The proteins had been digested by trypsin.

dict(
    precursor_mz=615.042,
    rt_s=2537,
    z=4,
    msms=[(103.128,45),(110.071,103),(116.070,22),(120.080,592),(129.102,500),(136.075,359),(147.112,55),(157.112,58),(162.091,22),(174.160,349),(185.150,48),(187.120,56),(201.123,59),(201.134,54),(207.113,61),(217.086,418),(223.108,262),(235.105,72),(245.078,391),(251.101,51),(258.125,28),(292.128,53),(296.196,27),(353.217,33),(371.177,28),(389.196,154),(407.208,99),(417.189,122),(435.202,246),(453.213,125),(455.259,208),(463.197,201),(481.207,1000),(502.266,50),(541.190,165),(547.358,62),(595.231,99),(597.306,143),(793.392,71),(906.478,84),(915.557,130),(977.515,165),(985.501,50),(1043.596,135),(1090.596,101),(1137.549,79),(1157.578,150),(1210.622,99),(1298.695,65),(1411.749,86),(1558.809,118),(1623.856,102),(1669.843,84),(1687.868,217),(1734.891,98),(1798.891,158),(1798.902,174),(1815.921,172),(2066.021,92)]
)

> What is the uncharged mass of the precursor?
The expression (m/z − 1.00728) × 4 evaluates to 2456.139 Da.

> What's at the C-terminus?
Lysine, symbol K.

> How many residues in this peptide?
Residue count: 21.

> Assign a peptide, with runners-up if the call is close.
DEFSYQEM[+15.9949]IAHLALNSHPNPK (prob. 99%)

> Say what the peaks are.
[(120.080, "Imm-F"), (129.102, "y1-H2O"), (217.086, "a2"), (245.078, "b2"), (136.075, "Imm-Y"), (223.108, "int. SY-CO"), (1687.868, "y15"), (455.259, "y4"), (1815.921, "y16"), (977.515, "y9"), (1798.891, "y16-NH3"), (1558.809, "y14"), (110.071, "Imm-H"), (1623.856, "y15-CH4SO"), (1090.596, "y10"), (1210.622, "y11-NH3"), (2066.021, "y18"), (906.478, "y8"), (1669.843, "y15-H2O"), (235.105, "int. FS"), (793.392, "y7"), (1298.695, "y12"), (207.113, "int. FS-CO"), (147.112, "y1"), (292.128, "int. YQ"), (251.101, "int. SY")]